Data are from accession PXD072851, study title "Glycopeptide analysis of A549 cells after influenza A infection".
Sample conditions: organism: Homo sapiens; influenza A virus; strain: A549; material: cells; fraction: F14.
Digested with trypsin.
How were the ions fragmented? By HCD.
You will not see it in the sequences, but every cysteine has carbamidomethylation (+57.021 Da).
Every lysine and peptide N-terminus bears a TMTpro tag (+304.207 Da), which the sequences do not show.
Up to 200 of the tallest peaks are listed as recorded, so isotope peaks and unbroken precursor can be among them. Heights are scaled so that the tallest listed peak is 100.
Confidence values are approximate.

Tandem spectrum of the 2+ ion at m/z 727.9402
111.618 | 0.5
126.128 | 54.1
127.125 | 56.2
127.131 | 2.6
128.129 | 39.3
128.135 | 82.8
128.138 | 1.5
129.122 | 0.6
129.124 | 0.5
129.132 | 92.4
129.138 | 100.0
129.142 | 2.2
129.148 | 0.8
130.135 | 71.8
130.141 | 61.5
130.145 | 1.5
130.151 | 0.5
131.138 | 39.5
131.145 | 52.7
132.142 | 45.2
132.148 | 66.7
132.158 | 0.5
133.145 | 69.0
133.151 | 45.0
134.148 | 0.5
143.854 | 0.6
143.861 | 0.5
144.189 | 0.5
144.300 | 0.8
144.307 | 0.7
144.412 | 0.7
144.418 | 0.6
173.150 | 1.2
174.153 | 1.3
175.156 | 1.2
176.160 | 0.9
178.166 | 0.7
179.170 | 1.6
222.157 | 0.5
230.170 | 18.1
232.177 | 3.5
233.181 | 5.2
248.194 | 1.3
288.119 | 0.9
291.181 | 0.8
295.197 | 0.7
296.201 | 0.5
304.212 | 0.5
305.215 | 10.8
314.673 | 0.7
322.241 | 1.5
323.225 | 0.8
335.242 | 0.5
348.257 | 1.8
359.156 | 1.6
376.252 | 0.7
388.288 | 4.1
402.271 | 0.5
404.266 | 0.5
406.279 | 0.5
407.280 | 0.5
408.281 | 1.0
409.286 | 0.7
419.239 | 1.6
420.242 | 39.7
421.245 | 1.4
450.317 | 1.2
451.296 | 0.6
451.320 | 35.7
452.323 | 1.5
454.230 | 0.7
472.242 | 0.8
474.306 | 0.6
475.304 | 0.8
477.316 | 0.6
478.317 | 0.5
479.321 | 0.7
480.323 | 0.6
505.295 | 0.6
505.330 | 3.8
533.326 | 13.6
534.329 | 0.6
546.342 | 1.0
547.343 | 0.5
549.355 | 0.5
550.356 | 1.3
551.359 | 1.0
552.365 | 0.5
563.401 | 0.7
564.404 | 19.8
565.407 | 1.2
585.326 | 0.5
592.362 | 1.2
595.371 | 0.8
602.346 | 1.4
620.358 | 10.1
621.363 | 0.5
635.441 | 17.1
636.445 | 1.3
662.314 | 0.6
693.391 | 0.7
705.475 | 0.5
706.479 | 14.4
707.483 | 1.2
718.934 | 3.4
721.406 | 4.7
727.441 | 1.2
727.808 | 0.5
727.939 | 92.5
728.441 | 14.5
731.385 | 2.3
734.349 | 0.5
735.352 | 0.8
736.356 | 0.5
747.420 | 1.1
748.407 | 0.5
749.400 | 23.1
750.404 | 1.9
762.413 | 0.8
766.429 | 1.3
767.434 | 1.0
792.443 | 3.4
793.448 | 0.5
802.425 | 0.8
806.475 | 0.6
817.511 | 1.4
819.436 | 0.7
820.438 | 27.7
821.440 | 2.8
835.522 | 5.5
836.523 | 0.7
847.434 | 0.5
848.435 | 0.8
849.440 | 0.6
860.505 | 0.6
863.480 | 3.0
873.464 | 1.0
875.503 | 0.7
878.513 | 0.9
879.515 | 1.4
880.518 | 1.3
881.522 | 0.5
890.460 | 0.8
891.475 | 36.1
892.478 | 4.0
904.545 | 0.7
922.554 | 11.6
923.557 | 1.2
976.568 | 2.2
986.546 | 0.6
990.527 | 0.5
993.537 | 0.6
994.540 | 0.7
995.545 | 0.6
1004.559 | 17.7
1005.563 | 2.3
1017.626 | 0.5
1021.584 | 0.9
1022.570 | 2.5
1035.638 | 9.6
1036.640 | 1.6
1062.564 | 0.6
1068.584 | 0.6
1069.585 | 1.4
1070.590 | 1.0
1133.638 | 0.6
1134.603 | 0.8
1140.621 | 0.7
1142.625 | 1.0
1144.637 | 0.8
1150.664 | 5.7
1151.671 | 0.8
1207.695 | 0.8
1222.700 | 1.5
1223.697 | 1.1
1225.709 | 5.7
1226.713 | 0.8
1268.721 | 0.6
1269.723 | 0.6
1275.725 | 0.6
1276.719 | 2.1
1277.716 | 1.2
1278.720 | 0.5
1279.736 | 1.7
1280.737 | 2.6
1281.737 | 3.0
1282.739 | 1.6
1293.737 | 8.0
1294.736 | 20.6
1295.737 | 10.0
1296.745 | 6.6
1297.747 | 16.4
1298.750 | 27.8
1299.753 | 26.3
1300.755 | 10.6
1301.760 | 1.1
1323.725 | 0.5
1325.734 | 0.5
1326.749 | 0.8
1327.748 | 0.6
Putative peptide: DISEAALK, 99%
Theoretical neutral mass: 1453.8637 Da | Precursor error: +1.4 ppm | Bond coverage: 7 of 7 | From protein: Small ribosomal subunit protein mS39 (PTCD3, Q96EY7) | Residues: 151-158 | Order not fixed by the main ion series: none
Fragment annotation: tag reporter = 126.128 | tag reporter = 127.125 | tag reporter = 127.131 | tag reporter = 128.129 | tag reporter = 128.135 | tag reporter = 128.138 | tag reporter = 129.132 | tag reporter = 129.138 | tag reporter = 129.142 | tag reporter = 130.135 | tag reporter = 130.141 | tag reporter = 130.145 | tag reporter = 131.138 | tag reporter = 131.145 | tag reporter = 132.142 | tag reporter = 132.148 | tag reporter = 133.145 | tag reporter = 133.151 | tag reporter = 134.148 | internal SEA = 288.119 | whole tag = 305.215 | internal SEAA = 359.156 | b1 = 420.242 | b1 isotope = 421.245 | y1 = 451.320 | y1 isotope = 452.323 | a2 = 505.330 | b2 = 533.326 | b2 isotope = 534.329 | y2 = 564.404 | y2 isotope = 565.407 | a3 = 592.362 | b3-H2O = 602.346 | b3 = 620.358 | b3 isotope = 621.363 | y3 = 635.441 | y3 isotope = 636.445 | y4 = 706.479 | y4 isotope = 707.483 | precursor-H2O(2+) = 718.934 | a4 = 721.406 | precursor(2+) = 727.939 | precursor(2+) isotope = 728.441 | b4-H2O = 731.385 | b4 = 749.400 | b4 isotope = 750.404 | a5 = 792.443 | a5 isotope = 793.448 | b5-H2O = 802.425 | y5-H2O = 817.511 | b5 = 820.438 | b5 isotope = 821.440 | y5 = 835.522 | y5 isotope = 836.523 | a6 = 863.480 | b6-H2O = 873.464 | b6 = 891.475 | b6 isotope = 892.478 | y6-H2O = 904.545 | y6 = 922.554 | y6 isotope = 923.557 | a7 = 976.568 | b7-H2O = 986.546 | b7 = 1004.559 | b7 isotope = 1005.563 | y7-H2O = 1017.626 | y7 = 1035.638 | y7 isotope = 1036.640